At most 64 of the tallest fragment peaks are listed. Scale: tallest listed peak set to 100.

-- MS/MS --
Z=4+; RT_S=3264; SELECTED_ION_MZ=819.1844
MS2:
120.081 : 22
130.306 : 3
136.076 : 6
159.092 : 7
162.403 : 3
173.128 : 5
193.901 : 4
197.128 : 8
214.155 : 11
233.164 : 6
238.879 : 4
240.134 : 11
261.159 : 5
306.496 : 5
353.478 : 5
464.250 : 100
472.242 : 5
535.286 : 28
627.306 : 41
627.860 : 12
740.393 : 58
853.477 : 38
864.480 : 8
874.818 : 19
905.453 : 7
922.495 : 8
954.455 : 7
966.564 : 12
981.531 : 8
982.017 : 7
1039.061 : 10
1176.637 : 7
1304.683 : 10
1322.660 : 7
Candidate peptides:
* [-17.0265]-QIDGIGSGVNFQLNNQHKFNILILYSTTR - 60%
Measured neutral mass: 3272.708 Da
Fragment assignments: 464.250 [y4] | 627.306 [y5] | 740.393 [y6] | 853.477 [y7] | 966.564 [y8] | 981.531 [y16^2+] | 197.128 [a2] | 120.081 [Imm-F] | 136.076 [Imm-Y]

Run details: The sample under study is from Homo sapiens. For digestion, trypsin was used. Fragmentation mode: HCD.